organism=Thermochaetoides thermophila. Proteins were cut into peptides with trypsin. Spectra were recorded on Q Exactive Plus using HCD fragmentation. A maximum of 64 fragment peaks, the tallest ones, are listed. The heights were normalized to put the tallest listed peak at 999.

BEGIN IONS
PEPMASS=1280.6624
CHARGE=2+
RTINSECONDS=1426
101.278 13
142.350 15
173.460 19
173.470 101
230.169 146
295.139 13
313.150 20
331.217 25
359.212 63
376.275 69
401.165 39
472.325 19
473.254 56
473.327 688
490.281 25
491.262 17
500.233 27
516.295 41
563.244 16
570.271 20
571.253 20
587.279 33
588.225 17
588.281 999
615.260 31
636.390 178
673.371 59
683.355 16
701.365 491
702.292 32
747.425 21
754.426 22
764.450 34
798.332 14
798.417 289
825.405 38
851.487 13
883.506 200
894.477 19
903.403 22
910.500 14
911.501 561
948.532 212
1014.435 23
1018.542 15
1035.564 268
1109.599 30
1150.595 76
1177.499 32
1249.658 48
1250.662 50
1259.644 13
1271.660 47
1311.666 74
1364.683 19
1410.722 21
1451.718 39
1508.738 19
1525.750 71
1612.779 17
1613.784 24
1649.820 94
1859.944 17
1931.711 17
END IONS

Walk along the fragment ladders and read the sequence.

The 2+ precursor at m/z 1280.6624 corresponds to a neutral mass of 2559.310 Da.

Here is the y series, read from the C-terminus and starting from water plus a proton (19.018):
y1 376.275: +357.257 = K(+229.16)
y2 473.327: +97.052 = P
y3 636.390: +163.063 = Y
y4 764.450: +128.060 = Q
y5 851.487: +87.037 = S
y6 948.532: +97.045 = P
y7 1035.564: +87.032 = S
y8 1150.595: +115.031 = D
y9 1249.658: +99.063 = V
y10 1364.683: +115.025 = D
y11 1451.718: +87.035 = S
y13 1649.820: +198.102 = tentatively P + T, order unknown
y15 1859.944: +210.124 = tentatively L/I + P, order unknown
From the last y ion to the intact peptide (MH+): 700.37 = unidentified residues

Beginning at a proton (1.007), read the b ions from the N-terminus:
b1 359.212: +358.205 = E with the terminal +229.16
b2 473.254: +114.042 = N
b3 588.281: +115.027 = D
b4 701.365: +113.084 = L/I
b5 798.417: +97.052 = P
b6 911.501: +113.084 = L/I
b8 1109.599: +198.098 = tentatively P + T, order unknown
b10 1311.666: +202.067 = tentatively A + M, or D + S, order unknown
b11 1410.722: +99.056 = V
b12 1525.750: +115.028 = D
b13 1612.779: +87.029 = S

Putting the steps together: (tmt)-ENDLPL<198.098>SDVDSPSQYPK(tmt). This is not a full sequence. Each L may be isoleucine.

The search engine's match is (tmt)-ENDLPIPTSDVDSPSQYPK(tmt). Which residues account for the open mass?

PT weighs 198.100, for the gap of 198.098.
Its calculated mass is 2559.311 Da, and the precursor gives 2559.310.

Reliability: secure
Annotated peaks:
376.275  y1
473.327  y2
636.390  y3
764.450  y4
851.487  y5
948.532  y6
1035.564  y7
1150.595  y8
1249.658  y9
1364.683  y10
1451.718  y11
1649.820  y13
825.405  y13++
1859.944  y15
359.212  b1
473.254  b2
588.281  b3
701.365  b4
798.417  b5
911.501  b6
1109.599  b8
1311.666  b10
1410.722  b11
1525.750  b12
1612.779  b13
747.425  y4-NH3
1018.542  y7-NH3
570.271  b3-H2O
571.253  b3-NH3
683.355  b4-H2O
894.477  b6-NH3
1508.738  b12-NH3
331.217  a1
673.371  a4
883.506  a6
1271.660  parent-H2O++
295.139  internal PSQ-H2O
313.150  internal PSQ
401.165  internal PTSD
500.233  internal PTSDV
615.260  internal PTSDVD
230.169  whole tag
1250.662  y9 13C
1613.784  b13 13C